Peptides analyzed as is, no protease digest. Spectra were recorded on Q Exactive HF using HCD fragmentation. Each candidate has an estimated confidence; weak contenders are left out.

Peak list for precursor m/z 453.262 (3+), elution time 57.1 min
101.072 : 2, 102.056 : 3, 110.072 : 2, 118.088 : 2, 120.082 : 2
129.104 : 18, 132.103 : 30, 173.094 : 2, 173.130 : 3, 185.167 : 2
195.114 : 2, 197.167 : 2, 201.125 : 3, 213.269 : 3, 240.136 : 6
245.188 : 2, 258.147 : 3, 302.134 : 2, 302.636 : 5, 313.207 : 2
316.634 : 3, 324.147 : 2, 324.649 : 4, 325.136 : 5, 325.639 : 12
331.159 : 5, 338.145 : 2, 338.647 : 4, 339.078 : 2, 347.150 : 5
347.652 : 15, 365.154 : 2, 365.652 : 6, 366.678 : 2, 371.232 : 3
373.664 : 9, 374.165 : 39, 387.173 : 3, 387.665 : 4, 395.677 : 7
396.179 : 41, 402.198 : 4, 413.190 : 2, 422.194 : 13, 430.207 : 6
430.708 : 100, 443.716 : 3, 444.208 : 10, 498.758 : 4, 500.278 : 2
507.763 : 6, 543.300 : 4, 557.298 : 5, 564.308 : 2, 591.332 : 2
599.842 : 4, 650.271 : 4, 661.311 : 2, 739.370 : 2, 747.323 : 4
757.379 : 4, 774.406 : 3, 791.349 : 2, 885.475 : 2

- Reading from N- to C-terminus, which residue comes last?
  Leucine or isoleucine [L/I].

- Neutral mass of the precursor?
  1356.764 Da, from (m/z − 1.00728) × 3.

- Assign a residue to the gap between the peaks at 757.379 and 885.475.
  Gap: 128.096 | Match: lysine (K) | Residue mass: 128.095

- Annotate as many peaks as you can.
  y1+ +L: 132.103
y2+ +L: 245.188
b2+ +KE: 258.147
b3+ +L: 371.232
b4+ +E: 500.278
b6+ +QE: 757.379
b7+ +K: 885.475
b8++ +E: 507.763
b9++ +V: 557.298
b2-H2O+: 240.136
b6-H2O+: 739.370
b8-H2O++: 498.758
Imm-Q: 101.072
Imm-E: 102.056

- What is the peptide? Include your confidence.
  KELEQEKEVLL (confident)

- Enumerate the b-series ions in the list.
  b2, b3, b4, b6, b7, b8 and b9.

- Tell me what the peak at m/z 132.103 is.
  The signal at m/z 132.103 corresponds to y1+, namely the last residue (L), charge 1+.

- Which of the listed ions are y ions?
  y1 and y2.

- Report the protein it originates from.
  Suppressor APC domain-containing protein 2 (SAPCD2, Q86UD0), residues 233 to 243.